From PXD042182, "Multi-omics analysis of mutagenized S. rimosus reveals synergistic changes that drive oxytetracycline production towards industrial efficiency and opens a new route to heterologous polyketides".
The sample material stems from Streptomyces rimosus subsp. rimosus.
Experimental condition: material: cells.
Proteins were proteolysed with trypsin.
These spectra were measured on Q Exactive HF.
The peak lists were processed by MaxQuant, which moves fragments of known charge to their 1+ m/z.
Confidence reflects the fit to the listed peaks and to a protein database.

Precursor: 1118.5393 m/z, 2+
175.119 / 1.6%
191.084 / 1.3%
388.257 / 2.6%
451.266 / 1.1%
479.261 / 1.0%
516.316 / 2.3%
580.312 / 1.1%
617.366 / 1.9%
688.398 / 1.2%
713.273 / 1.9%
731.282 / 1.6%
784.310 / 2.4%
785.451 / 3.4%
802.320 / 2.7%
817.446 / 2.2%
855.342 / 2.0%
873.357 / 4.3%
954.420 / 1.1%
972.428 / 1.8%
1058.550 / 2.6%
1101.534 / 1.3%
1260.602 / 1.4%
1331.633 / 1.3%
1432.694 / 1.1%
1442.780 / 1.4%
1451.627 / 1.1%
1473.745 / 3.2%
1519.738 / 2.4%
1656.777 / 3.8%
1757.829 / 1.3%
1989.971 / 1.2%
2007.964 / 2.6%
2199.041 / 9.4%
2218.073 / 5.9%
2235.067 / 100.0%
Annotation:
mz,ion
175.12,y1
451.27,a4
479.26,b4
516.32,y4
580.31,b5
785.45,y7
1058.55,y10
1260.60,y12
1331.63,y13
1432.69,y14
1451.63,b14
1519.74,y15
1656.78,y16
1757.83,y17
1989.97,y19-H2O
2007.96,y19
What it could be:
1. IDLHTHSTASDGTDTPAELVR (highly likely)
Mods: none; Chemical formula: C93H150N28O36; Calculated mass: 2235.0768 Da; Precursor mass error: -5.7 ppm; Cleavages seen: 11 of 20; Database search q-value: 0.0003; Source protein: Polymerase/histidinol phosphatase N-terminal domain-containing protein (SRIMR7_13725, A0ABY3YZI1); Protein positions: 3-23; Measured neutral mass: 2235.064 Da